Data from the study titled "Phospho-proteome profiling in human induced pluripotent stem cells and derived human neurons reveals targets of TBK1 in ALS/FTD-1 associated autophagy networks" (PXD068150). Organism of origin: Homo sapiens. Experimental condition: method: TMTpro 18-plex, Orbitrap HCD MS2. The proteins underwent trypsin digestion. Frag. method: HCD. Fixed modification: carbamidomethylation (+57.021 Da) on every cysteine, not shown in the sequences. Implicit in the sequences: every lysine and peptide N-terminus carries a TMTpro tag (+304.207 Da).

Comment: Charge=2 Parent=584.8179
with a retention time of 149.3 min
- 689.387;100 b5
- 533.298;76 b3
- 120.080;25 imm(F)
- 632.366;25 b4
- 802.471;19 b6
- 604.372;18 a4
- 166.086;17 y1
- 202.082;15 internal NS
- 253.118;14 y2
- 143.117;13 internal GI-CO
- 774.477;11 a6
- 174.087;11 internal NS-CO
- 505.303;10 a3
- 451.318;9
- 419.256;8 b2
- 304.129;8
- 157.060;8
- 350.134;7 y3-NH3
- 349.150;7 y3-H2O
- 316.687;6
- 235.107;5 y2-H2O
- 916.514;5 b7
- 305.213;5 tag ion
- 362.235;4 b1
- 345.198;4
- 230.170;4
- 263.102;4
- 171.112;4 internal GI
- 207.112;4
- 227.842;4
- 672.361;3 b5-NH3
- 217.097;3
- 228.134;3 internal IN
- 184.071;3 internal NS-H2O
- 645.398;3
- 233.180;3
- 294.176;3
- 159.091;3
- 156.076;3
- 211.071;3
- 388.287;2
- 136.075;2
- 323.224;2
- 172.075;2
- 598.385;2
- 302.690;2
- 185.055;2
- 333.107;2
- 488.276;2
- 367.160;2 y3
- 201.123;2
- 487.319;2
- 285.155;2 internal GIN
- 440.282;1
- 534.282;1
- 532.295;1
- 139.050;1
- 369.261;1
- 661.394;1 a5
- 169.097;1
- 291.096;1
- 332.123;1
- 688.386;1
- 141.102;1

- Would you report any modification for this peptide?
  No.

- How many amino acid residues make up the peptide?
  9 residues in total.

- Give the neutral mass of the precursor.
  Take the m/z, subtract 1.00728, multiply what remains by 2, and you get 1167.621 Da.

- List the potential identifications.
  GGNVGINSF (prob. 99%)